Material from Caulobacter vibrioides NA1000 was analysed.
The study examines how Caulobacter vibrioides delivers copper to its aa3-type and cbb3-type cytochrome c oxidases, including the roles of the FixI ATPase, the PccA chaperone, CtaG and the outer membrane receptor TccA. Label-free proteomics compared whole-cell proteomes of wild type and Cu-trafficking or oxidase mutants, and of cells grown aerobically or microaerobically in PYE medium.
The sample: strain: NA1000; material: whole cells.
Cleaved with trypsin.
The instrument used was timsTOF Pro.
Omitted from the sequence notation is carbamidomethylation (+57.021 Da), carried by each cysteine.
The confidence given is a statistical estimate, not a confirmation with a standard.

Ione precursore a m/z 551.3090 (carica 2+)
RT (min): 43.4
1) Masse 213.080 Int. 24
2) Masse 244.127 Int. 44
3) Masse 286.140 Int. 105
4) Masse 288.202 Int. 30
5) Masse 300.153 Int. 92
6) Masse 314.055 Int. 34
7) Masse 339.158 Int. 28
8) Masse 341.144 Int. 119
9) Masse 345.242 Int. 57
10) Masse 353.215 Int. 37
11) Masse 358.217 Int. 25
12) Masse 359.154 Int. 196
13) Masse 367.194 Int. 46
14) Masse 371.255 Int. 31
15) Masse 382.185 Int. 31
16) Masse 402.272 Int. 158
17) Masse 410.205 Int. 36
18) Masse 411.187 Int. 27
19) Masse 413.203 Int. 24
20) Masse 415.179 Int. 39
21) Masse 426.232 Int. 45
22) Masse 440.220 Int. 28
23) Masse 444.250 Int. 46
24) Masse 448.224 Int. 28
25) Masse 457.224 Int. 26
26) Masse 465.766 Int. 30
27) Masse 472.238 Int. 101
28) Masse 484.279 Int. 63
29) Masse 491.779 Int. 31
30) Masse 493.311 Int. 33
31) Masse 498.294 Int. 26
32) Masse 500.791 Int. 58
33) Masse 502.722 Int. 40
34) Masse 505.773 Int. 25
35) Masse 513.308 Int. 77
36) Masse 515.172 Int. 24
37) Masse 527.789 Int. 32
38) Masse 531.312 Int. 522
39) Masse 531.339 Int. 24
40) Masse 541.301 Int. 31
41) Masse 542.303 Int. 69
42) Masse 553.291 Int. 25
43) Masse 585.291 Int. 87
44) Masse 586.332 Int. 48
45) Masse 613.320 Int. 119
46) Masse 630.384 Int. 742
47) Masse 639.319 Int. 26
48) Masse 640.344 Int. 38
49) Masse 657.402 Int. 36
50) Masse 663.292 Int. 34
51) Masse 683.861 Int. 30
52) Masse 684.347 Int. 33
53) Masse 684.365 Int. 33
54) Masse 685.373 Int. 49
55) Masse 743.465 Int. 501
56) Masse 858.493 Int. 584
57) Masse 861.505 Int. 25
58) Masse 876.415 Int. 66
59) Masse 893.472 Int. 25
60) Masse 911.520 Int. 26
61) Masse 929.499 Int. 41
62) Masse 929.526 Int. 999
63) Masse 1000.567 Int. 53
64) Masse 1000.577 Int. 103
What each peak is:
244.13: b3
286.14: VEG internal
300.15: ADL internal
341.14: b4-18
359.15: b4
402.27: y4
472.24: b5
491.78: y10-18^2
500.79: y10^2
513.31: y5-18
531.31: y5
542.30: precursor-18^2
553.29: b6-18
630.38: y6
743.47: y7
858.49: y8
911.52: y9-18
929.53: y9
1000.57: y10
Rank 1: TAADLVEGVVK - 0.99
Modified residues: none
Theoretical neutral mass: 1100.6077 Da
Precursor error: -3.9 ppm
Bond coverage: 7 of 10
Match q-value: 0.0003